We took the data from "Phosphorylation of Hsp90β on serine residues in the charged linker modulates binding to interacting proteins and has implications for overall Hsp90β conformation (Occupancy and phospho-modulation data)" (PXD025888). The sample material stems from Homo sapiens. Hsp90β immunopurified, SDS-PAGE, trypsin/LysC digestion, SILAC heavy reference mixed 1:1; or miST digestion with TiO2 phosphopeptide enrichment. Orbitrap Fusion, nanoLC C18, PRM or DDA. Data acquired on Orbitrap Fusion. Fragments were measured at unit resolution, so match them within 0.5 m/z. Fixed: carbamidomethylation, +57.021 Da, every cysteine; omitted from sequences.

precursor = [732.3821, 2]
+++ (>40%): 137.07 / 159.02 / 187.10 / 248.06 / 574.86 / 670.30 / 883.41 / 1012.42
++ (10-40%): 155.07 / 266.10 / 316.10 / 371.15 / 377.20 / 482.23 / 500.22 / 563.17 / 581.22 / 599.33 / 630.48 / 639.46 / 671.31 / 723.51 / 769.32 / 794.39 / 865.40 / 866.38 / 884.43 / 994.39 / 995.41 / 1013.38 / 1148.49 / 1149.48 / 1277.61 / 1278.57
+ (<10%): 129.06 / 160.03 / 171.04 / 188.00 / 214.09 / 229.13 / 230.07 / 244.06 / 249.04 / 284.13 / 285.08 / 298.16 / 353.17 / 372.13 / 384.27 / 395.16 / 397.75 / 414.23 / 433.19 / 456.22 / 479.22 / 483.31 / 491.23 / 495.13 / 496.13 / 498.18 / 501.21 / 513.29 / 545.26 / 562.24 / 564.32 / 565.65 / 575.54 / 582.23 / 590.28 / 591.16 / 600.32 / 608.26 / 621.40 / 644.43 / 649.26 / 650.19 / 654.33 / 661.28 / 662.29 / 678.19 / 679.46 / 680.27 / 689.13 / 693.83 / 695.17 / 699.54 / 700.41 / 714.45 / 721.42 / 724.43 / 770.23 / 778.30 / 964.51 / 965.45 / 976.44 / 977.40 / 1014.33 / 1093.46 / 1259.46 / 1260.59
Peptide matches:
1. SVEK[Label:13C(6)15N(2)]ENVAVESEK[Label:13C(6)15N(2)]	99%
Error: +0.7 ppm; Matched intensity: 72%; Bonds covered: 11 of 12; Precursor neutral mass: 1462.750 Da; Order not shown by the fragments: S1-V2
Peaks accounted for: 159.02 = a2, 137.07 = y1-H2O, 1012.42 = y9, 670.30 = y6, 574.86 = y10++, 187.10 = b2, 883.41 = y8, 1013.38 = y9 iso1, 371.15 = y3, 500.22 = y4, 639.46 = y11++, 1277.61 = y11, 155.07 = y1, 1148.49 = y10, 630.48 = y11-H2O++, 884.43 = y8 iso1, 266.10 = y2-H2O, 1278.57 = y11 iso1, 599.33 = y5, 1149.48 = y10 iso1, 994.39 = y9-H2O, 581.22 = b5, 723.51 = p-H2O++, 769.32 = y7, 865.40 = b8, 671.31 = y6 iso1, 482.23 = y4-H2O, 563.17 = b5-H2O, 794.39 = b7, 316.10 = b3, 695.17 = b6, 770.23 = y7 iso1, 501.21 = y4 iso1, 600.32 = y5 iso1, 284.13 = y2, 964.51 = b9, 1093.46 = b10, 353.17 = y3-H2O, 372.13 = y3 iso1, 678.19 = b6-NH3, 298.16 = b3-H2O